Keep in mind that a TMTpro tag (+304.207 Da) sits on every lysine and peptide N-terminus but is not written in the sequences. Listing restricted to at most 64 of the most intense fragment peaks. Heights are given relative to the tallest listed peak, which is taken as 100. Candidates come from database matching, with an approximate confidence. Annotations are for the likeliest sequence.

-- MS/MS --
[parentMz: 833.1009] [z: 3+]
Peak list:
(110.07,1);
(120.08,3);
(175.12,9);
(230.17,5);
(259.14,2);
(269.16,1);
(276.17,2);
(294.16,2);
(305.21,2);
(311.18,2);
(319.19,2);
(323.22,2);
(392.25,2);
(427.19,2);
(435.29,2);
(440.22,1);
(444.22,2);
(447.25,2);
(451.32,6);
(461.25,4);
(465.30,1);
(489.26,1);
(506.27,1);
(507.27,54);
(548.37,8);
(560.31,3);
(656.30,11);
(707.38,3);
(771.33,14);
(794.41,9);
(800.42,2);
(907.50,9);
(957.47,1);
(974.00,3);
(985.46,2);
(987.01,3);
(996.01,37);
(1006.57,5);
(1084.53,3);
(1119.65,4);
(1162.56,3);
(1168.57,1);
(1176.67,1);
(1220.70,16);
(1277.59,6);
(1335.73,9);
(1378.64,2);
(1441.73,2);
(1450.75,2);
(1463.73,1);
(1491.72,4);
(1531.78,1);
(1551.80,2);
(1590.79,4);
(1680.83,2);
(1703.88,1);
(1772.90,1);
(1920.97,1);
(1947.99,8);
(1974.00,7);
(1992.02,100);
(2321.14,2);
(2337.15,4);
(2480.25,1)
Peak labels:
| m/z | ion |
|---|---|
| 120.08 | immonium F |
| 175.12 | y1 |
| 259.14 | y2-NH3 |
| 276.17 | y2 |
| 305.21 | tag ion |
| 311.18 | int(PGR) |
| 392.25 | b1 |
| 440.22 | int(PGRE) |
| 444.22 | y4-NH3 |
| 461.25 | y4 |
| 489.26 | b2-H2O |
| 507.27 | b2 |
| 560.31 | y5 |
| 656.30 | int(PGRETD) |
| 707.38 | y6 |
| 794.41 | y7 |
| 800.42 | b5-NH3 |
| 907.50 | y8 |
| 987.01 | y18-H2O++ |
| 996.01 | y18++ |
| 1006.57 | y9 |
| 1119.65 | y10 |
| 1162.56 | b8 |
| 1220.70 | y11 |
| 1277.59 | b9 |
| 1335.73 | y12 |
| 1378.64 | b10 |
| 1450.75 | y13 |
| 1463.73 | a11 |
| 1491.72 | b11 |
| 1551.80 | y14 |
| 1590.79 | b12 |
| 1680.83 | y15 |
| 1703.88 | b13 |
| 1772.90 | b14-H2O |
| 1974.00 | y18-NH3 |
Putative peptide: SDPGRETDDTLVLSFVGQTR (confident, 99%)
Modifications: only the fixed ones
Elemental formula: C100[13C]7H174N28[15N]2O38
Theoretical neutral mass: 2496.2781 Da
Organism: Mus musculus

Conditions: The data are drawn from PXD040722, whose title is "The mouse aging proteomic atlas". Source organism: Mus musculus. Digestion of the proteins employed trypsin. Measurements were performed with Orbitrap Fusion Lumos as the instrument.